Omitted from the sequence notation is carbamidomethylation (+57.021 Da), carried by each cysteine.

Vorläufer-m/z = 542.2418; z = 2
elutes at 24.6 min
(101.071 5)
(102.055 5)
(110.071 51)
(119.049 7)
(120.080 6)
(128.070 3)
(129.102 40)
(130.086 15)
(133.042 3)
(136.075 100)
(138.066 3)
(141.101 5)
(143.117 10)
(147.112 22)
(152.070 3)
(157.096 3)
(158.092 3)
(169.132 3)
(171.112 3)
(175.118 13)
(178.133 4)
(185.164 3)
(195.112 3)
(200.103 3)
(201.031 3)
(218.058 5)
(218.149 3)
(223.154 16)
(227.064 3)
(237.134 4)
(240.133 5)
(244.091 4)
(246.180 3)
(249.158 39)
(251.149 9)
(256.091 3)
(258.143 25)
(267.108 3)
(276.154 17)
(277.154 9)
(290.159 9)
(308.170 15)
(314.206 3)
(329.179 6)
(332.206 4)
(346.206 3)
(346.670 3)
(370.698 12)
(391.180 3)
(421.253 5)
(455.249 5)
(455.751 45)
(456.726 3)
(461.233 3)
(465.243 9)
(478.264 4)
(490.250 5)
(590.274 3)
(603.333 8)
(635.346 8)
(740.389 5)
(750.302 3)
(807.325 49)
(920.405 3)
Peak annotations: 147.112 (y1), 218.149 (y2), 346.206 (y3), 461.233 (y4), 590.274 (y5), 750.302 (y6), 807.325 (y7), 920.405 (y8), 277.154 (b2), 129.102 (y1-18), 130.086 (y1-17), 329.179 (y3-17), 249.158 (a2), 101.071 (immonium Q), 102.055 (immonium E), 133.042 (immonium C(cam)), 136.075 (immonium Y)
Interpretation: YLGCEDQAK
Confidence in the match: 99%
Mods: only the fixed ones
Explained intensity: 46%
Cleavages seen: 8 of 8
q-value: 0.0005
Protein: 26S proteasome non-ATPase regulatory subunit 13 (bma-rpn-9, A0A0H5S6A6)
Position in protein: 190-198

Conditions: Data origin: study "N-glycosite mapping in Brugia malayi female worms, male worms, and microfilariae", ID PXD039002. Biological source: Brugia malayi. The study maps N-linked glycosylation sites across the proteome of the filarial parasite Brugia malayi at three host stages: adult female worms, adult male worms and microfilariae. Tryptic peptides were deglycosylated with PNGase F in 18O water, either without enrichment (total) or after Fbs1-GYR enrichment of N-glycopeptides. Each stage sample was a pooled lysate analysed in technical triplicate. Experimental condition: material: microfilariae; time: microfilariae; treatment: PNGase F deglycosylation in 18O water; extract: total tryptic peptides (no enrichment). Proteins were cut into peptides with trypsin. Note that the data were acquired on Q Exactive with HCD fragmentation.